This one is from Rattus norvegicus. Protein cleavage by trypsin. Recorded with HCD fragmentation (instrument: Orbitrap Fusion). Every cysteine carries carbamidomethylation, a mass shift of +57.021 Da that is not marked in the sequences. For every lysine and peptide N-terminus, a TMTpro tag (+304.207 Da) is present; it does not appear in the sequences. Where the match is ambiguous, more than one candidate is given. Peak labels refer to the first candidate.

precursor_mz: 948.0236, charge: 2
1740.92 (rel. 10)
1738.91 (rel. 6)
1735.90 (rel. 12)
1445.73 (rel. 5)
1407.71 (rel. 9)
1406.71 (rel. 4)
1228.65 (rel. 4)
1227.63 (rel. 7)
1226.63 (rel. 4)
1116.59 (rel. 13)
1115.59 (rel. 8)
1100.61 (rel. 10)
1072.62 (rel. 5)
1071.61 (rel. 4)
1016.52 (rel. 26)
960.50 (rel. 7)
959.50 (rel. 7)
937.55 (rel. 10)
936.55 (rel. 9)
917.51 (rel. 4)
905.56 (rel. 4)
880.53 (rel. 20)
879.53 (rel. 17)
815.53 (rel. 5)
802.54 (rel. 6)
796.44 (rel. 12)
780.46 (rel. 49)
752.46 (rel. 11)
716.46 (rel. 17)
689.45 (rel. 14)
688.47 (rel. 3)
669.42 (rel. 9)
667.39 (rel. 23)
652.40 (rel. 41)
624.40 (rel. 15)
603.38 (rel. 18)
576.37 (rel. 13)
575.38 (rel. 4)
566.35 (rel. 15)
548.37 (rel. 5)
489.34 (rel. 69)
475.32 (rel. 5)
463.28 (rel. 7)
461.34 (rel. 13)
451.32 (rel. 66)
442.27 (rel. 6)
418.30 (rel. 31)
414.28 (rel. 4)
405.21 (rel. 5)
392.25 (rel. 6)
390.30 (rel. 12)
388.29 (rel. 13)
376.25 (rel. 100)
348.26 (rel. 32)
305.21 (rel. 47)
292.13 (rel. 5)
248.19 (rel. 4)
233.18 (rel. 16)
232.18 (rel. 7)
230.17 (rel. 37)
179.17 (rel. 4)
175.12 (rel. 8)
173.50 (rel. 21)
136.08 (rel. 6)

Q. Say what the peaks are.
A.
* 451.32 = y1 +K
* 566.35 = y2 +D
* 667.39 = y3 +T
* 796.44 = y4 +E
* 959.50 = y5 +Y
* 1016.52 = y6 +G
* 1115.59 = y7 +V
* 1406.71 = y9 +YQ
* 376.25 = b1 +A
* 489.34 = b2 +L
* 652.40 = b3 +Y
* 780.46 = b4 +Q
* 879.53 = b5 +V
* 936.55 = b6 +G
* 1228.65 = b8 +YE
* 1226.63 = y8-NH3
* 348.26 = a1
* 461.34 = a2
* 624.40 = a3
* 752.46 = a4
* 292.13 = YQ internal
* 405.21 = LYQ internal
* 136.08 = imm Y
* 305.21 = whole tag
* 937.55 = b6 M+1
* 960.50 = y5 M+1

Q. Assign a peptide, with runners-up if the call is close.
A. ALYQVGYETDK (99%)

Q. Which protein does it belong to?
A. Pcyox1l protein (Pcyox1l, B5DEI0), residues 278 to 288.

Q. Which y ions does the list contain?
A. y1, y2, y3, y4, y5, y6, y7 and y9.

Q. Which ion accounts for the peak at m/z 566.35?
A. What appears at m/z 566.35 is y2, namely the last 2 residues (DK), charge 1+.

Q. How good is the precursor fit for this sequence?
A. A theoretical m/z of 948.0239 puts the error at -0.4 ppm.